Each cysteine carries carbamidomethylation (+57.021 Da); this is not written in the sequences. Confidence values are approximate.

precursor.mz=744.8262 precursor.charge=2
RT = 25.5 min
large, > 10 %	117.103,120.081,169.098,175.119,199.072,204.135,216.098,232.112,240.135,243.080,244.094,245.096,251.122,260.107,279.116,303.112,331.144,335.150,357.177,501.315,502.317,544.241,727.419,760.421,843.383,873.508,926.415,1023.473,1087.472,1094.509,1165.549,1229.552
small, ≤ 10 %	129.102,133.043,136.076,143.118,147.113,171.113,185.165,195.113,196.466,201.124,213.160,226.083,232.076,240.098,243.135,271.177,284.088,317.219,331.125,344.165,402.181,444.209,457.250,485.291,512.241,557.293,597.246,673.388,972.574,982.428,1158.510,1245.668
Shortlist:
#1 VCAAPM[Oxidation]VFFDCR [98%]
Mods: oxidation on M6
Elemental formula: C64H97N17O18S3
Calculated mass: 1487.6360 Da
Explained intensity: 57%
Cleavages seen: 7 of 11
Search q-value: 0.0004
Taxon: Homo sapiens
Specificity: one end was not made by the enzyme
Annotation: 175.12 -> y_1, 335.15 -> y_2, 597.25 -> y_4, 843.38 -> y_6, 1087.47 -> y_8, 544.24 -> y_8^2, 1158.51 -> y_9, 1229.55 -> y_10, 260.11 -> b_2, 331.14 -> b_3, 402.18 -> b_4, 926.42 -> y_7-CH4SO, 1023.47 -> y_8-CH4SO, 512.24 -> y_8-CH4SO^2, 1094.51 -> y_9-CH4SO, 1165.55 -> y_10-CH4SO, 232.11 -> a_2, 240.14 -> internal-AAP, 303.11 -> internal-CAA, 344.17 -> internal-PM[Oxidation]V, 120.08 -> imm F, 133.04 -> imm C(cam)

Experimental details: Source species: Homo sapiens. Sample details: material: sputum. Cleaved with trypsin. Data were collected on Q Exactive HF.